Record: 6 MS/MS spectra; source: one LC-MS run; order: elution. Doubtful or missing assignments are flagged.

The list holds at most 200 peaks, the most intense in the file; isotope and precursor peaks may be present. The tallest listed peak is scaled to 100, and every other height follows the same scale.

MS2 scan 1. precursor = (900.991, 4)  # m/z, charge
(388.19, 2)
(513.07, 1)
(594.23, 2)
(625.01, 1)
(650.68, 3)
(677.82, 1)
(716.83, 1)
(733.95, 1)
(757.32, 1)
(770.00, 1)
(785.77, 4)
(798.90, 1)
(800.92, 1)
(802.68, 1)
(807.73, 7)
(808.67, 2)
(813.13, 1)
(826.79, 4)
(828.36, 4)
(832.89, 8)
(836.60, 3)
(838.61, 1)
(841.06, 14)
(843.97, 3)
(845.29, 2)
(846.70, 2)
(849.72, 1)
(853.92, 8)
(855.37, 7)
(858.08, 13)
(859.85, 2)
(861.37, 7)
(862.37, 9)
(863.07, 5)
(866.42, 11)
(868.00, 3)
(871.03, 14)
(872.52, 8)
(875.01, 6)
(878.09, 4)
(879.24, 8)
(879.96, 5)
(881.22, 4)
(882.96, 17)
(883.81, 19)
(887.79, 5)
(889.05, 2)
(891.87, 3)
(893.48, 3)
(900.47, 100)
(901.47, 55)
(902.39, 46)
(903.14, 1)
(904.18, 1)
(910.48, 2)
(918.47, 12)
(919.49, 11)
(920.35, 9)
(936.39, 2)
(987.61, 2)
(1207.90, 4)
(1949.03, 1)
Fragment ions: no assignments
Candidate: unassigned

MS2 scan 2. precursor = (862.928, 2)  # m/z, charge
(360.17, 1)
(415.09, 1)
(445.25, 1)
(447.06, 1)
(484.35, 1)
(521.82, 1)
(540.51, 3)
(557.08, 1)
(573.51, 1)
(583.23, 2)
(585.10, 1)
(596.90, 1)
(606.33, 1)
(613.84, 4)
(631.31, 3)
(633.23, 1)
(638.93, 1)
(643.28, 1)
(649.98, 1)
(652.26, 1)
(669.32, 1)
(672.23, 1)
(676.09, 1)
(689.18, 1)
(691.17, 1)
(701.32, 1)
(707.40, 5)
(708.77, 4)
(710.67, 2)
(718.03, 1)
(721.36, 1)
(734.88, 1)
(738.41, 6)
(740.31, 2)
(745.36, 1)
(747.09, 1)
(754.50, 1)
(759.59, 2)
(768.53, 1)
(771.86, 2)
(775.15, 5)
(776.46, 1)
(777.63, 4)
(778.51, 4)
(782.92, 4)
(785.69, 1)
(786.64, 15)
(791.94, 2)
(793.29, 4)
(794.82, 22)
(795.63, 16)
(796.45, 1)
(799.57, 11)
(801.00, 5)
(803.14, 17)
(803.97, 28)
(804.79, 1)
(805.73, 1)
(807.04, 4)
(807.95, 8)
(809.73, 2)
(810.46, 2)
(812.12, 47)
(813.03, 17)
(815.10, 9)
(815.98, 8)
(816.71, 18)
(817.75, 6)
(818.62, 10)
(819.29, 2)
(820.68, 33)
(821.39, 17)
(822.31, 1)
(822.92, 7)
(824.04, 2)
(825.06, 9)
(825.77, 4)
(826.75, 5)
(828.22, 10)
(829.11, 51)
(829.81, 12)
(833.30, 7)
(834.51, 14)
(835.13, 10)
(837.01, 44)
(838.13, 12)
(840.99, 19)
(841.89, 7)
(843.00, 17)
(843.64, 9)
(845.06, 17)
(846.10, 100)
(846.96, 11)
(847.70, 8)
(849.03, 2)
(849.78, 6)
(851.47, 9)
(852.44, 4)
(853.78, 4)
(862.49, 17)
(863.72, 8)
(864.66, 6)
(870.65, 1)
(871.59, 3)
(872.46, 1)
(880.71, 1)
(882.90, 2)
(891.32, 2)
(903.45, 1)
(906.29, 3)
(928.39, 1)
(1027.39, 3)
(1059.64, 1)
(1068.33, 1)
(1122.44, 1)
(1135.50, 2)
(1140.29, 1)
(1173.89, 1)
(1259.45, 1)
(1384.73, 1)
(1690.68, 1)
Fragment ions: no assignments
Candidate: unidentified

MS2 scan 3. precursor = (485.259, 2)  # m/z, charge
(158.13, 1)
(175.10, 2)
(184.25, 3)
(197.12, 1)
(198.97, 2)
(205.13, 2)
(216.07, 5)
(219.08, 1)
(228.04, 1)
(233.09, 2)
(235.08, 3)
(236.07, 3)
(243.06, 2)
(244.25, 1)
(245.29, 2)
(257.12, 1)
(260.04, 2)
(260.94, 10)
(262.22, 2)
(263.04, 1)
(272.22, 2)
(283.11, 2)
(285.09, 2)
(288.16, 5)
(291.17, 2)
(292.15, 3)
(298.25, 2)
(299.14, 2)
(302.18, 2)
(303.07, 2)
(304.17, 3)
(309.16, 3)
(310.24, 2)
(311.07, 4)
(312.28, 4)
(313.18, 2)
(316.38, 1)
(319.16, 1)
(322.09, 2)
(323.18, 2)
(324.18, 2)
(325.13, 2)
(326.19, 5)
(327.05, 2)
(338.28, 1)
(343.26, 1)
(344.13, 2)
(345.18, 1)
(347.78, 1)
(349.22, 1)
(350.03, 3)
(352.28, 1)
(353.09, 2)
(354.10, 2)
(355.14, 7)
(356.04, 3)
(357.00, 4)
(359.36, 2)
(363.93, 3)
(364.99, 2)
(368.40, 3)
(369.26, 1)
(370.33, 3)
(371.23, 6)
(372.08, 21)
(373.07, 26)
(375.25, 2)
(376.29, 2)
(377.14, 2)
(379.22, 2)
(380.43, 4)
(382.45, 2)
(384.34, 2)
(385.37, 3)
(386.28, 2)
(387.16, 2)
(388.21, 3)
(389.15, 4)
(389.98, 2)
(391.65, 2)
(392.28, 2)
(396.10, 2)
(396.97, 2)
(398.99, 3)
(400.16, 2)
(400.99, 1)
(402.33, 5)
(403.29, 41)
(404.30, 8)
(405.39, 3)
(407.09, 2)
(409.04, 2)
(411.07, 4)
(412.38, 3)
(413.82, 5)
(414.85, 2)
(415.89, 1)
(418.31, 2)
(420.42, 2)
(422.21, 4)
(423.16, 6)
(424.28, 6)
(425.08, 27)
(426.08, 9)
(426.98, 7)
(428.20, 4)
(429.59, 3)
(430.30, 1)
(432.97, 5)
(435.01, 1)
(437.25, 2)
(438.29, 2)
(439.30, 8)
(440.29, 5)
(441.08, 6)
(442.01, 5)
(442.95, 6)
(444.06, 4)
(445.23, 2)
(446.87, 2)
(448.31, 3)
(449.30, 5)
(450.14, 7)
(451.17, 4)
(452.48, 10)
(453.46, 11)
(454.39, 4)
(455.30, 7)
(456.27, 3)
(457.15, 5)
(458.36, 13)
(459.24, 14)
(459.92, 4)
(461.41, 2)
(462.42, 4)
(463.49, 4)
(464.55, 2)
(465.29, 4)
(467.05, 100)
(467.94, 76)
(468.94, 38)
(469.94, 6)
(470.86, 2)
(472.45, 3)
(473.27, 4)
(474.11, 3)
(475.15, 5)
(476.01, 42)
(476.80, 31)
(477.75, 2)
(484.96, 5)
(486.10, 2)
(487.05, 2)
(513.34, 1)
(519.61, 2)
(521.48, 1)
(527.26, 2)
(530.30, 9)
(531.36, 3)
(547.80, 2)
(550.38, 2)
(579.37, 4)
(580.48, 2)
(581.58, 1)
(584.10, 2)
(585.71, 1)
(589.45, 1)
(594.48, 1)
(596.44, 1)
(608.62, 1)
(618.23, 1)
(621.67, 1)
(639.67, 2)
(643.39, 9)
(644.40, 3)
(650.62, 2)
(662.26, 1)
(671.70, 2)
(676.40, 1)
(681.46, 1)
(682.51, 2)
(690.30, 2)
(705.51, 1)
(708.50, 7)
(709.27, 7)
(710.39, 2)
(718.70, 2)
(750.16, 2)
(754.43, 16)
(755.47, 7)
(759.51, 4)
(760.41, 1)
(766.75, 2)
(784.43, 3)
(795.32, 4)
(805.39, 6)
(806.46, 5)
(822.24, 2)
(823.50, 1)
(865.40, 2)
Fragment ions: no assignments
Candidate: none found

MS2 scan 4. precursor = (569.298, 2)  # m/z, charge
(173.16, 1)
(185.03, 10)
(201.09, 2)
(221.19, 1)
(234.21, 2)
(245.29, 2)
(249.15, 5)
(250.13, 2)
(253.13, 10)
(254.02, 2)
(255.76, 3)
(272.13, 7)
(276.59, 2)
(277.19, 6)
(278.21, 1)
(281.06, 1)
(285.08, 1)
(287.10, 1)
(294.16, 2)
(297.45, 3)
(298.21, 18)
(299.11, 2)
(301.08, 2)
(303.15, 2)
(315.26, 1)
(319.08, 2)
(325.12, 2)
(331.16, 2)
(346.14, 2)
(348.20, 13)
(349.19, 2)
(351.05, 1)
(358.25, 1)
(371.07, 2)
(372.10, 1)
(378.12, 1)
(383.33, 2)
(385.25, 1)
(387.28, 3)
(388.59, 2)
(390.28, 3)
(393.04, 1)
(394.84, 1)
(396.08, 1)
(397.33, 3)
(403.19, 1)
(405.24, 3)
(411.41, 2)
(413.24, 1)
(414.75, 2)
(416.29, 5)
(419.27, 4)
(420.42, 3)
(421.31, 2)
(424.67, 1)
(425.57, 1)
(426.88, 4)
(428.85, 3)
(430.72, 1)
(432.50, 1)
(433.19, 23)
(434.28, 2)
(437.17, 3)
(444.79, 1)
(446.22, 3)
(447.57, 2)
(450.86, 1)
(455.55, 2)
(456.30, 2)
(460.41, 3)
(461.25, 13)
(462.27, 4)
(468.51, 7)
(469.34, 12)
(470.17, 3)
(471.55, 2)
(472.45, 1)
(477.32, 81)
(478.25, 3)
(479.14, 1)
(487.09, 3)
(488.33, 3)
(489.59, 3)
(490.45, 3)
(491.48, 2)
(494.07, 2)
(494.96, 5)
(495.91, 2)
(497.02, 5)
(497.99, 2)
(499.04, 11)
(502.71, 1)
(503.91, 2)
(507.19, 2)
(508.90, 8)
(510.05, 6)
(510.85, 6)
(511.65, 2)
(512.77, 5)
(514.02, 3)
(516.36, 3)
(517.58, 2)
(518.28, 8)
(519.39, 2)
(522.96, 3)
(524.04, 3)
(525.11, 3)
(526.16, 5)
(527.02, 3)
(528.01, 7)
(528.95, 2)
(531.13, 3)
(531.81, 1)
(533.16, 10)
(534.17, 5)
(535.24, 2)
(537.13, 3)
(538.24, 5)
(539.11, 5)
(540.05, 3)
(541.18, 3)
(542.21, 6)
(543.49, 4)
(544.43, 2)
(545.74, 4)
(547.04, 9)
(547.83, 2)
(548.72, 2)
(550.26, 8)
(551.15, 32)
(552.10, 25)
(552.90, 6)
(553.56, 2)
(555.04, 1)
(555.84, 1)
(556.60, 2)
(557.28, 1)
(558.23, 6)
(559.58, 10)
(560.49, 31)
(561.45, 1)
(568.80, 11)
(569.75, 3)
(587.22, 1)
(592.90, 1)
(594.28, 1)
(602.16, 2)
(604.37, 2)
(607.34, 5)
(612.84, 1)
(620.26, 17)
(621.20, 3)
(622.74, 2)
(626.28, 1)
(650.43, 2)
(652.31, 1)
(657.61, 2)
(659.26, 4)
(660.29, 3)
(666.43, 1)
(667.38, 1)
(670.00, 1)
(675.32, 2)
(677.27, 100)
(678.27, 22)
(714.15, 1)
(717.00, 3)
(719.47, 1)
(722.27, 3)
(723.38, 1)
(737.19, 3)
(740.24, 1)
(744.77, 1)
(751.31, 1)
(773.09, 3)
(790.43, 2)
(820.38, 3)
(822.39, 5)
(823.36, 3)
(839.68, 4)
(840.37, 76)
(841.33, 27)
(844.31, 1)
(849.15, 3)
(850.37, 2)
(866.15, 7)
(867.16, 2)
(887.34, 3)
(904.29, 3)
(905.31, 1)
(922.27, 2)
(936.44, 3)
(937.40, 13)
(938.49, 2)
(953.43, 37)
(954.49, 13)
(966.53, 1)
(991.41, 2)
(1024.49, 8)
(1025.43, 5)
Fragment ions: 677.27 is y7, 477.32 is y9 2+, 840.37 is y8, 953.43 is y9, 560.49 is precursor-H2O 2+, 841.33 is y8 M+1, 433.19 is a4, 678.27 is y7 M+1, 298.21 is b3, 620.26 is y6, 954.49 is y9 M+1, 348.20 is y3, 461.25 is b4, 533.16 is y5, 185.03 is b2, 1024.49 is y10, 518.28 is b5, 822.39 is y8-H2O, 1025.43 is y10 M+1, 534.17 is y5 M+1, 462.27 is b4 M+1, 659.26 is y7-H2O, 419.27 is y4, 936.44 is y9-NH3, 621.20 is y6 M+1, 790.43 is b8, 991.41 is b10, 519.39 is b5 M+1, 331.16 is y3-NH3
Candidate: IALYGSNANSK 99%
Formula: C49H80N14O17 | Bond coverage: 9 of 10

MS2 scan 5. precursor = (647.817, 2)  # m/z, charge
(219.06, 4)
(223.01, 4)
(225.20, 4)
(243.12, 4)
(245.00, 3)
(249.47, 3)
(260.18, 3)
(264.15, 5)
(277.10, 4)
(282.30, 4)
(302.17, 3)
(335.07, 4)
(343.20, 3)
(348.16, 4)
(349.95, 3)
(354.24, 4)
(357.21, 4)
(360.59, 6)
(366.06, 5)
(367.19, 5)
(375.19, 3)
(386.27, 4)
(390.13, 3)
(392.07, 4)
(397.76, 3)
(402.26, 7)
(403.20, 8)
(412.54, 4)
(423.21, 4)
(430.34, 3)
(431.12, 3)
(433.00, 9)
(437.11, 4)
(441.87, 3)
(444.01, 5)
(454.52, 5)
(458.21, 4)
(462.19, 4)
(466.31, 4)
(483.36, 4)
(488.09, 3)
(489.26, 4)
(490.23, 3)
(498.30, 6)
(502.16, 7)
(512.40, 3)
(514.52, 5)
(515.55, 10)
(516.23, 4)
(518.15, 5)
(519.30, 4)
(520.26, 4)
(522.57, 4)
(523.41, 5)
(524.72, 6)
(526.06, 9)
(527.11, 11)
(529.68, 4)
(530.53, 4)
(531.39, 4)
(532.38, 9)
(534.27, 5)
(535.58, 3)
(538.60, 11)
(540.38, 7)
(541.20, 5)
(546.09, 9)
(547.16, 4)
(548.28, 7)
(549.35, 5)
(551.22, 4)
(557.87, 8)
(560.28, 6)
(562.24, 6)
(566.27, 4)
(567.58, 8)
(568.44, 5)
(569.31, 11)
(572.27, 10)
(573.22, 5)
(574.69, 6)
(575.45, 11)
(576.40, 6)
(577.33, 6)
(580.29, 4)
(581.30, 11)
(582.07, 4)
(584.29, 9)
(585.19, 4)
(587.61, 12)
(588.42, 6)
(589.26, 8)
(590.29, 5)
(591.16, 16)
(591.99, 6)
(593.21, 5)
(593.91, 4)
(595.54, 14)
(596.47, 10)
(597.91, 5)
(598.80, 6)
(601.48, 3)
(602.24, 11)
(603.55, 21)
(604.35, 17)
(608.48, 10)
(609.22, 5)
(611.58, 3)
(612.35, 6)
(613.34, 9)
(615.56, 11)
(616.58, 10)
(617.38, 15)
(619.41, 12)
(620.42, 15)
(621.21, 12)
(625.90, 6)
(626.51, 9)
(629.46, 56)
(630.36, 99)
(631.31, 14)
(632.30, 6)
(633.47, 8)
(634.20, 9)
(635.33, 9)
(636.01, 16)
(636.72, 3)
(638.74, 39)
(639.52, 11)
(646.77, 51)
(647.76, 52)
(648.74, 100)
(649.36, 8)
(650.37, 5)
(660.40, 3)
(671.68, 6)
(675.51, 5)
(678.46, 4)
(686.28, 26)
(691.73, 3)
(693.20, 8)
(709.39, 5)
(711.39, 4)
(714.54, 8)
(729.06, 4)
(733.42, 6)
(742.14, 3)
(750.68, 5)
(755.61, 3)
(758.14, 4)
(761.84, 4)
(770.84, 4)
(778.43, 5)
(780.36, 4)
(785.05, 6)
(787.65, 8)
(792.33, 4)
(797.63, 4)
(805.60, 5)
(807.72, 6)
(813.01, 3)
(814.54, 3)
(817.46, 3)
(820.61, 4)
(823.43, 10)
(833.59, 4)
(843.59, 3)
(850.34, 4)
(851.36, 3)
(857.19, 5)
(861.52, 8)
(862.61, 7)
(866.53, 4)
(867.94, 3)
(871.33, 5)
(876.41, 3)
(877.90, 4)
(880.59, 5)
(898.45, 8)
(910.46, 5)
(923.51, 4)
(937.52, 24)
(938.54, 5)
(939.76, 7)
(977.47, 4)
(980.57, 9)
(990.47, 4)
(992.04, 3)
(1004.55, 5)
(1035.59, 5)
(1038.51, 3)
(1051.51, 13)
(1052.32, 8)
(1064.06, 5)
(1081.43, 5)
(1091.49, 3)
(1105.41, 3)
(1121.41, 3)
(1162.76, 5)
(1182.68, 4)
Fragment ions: no assignments
Candidate: not identified

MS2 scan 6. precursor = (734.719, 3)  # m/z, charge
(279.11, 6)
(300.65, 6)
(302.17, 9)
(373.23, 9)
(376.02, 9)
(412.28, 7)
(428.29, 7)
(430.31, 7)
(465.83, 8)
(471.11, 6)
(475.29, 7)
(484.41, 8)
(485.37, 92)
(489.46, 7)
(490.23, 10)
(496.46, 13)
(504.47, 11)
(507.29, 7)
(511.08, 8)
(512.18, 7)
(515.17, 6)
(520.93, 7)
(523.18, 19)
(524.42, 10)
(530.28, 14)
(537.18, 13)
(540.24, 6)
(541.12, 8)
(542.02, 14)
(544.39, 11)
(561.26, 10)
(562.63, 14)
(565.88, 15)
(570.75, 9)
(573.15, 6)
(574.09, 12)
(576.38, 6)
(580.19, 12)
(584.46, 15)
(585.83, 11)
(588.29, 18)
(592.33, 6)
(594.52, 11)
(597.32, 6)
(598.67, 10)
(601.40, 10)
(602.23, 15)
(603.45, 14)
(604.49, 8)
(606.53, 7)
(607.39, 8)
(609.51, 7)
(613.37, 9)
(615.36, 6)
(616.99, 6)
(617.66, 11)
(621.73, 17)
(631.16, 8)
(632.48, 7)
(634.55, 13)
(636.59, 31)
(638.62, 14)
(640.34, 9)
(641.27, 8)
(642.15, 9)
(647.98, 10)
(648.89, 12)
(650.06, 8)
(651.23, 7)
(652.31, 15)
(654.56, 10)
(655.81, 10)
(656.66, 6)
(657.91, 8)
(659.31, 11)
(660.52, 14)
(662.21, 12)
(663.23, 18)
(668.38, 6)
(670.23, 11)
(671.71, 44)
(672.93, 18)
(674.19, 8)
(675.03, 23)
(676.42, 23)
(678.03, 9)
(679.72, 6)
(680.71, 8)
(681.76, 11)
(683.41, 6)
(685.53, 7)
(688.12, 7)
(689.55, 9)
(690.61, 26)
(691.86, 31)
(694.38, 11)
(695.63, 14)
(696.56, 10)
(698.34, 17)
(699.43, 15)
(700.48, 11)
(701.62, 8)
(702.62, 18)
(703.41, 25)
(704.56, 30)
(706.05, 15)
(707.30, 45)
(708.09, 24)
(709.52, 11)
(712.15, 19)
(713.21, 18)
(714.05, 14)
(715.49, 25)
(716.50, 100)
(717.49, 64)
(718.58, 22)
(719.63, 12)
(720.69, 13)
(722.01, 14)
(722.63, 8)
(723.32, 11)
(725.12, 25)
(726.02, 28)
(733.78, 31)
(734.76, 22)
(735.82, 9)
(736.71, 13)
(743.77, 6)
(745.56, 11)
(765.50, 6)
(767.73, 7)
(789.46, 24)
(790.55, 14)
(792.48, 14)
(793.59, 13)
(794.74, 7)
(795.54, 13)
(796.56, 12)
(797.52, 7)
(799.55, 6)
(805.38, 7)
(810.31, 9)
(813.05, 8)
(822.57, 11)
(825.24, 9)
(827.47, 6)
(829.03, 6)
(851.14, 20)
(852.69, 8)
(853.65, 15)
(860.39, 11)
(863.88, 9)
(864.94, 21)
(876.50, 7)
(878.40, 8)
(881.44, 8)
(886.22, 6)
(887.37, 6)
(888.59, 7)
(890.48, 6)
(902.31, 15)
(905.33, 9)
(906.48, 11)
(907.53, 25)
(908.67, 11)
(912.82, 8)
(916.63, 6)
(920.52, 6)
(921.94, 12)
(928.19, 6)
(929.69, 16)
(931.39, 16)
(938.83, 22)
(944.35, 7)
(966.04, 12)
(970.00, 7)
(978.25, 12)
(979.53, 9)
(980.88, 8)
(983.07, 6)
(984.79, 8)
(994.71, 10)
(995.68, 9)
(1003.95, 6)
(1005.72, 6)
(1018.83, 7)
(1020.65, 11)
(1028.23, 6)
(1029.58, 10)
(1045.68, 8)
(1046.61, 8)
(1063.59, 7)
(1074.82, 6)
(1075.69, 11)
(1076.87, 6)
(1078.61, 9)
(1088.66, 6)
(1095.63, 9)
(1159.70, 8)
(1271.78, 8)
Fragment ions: 691.86 is b12-H2O 2+, 636.59 is y12 2+ or b11 2+, 907.53 is b17 2+, 931.39 is b8 or y9, 745.56 is y7, 822.57 is b15 2+
Candidate: SIGPSYYYLNLEGVSIGNKK 65%

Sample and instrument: Proteins were cut into peptides with trypsin. Instrument: LTQ Orbitrap Velos; fragmentation: CID. Fragment tolerance: 0.5 m/z.